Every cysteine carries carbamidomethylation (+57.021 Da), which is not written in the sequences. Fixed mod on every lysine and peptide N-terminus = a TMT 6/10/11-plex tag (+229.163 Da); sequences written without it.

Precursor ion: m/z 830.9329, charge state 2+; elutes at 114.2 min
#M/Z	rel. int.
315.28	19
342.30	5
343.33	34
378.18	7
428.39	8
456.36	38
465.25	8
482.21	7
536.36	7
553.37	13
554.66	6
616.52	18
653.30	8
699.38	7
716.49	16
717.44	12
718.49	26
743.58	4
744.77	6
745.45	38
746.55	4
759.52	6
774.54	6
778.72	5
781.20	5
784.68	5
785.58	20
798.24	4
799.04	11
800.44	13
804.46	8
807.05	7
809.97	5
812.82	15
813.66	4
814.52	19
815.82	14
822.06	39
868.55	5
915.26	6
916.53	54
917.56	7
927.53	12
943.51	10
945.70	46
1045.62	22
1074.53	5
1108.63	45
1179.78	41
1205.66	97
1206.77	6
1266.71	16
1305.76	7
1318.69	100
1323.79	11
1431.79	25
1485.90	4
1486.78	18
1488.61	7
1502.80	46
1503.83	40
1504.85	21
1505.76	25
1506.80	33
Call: LICESLYASGYR
How sure: firm, 99%
Elemental formula: C71[13C]4H118N17[15N]O22S; Bonds covered: 10 of 11; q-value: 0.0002; Protein's organism: Homo sapiens; Observed mass: 1659.851 Da; Order not fixed by the main ion series: S5-L6
Ion assignments:
m/z 315.28: a1
m/z 343.33: b1
m/z 378.18: y3-NH3
m/z 428.39: a2
m/z 456.36: b2
m/z 465.25: y4-NH3
m/z 482.21: y4
m/z 536.36: y5-NH3
m/z 553.37: y5
m/z 616.52: b3
m/z 699.38: y6-NH3
m/z 716.49: y6
m/z 745.45: b4
m/z 746.55: b4 M+1
m/z 804.46: a5
m/z 814.52: b5-H2O
m/z 822.06: precursor-H2O(2+)
m/z 916.53: y8
m/z 927.53: b6-H2O
m/z 945.70: b6
m/z 1045.62: y9
m/z 1108.63: b7
m/z 1179.78: b8
m/z 1205.66: y10
m/z 1206.77: y10 M+1
m/z 1266.71: b9
m/z 1305.76: b10-H2O
m/z 1318.69: y11
m/z 1323.79: b10
m/z 1486.78: b11

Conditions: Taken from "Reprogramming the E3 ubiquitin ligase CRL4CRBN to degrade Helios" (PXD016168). The sample was sourced from Homo sapiens. Experimental condition: run type: fraction series; strain: Jurkat; material: cells; health: T-cell acute lymphoblastic leukemia cell line; time: 4 hours; tmt channels: vehicle (DMSO) x3, ALV1 1 µM, ALV2 1 µM; fraction: 16. Peptides were generated by digestion with trypsin. The peptide ions were fragmented by CID; the mass spectrometer was Orbitrap Fusion Lumos. Fragments were measured at unit resolution, so match them within 0.5 m/z.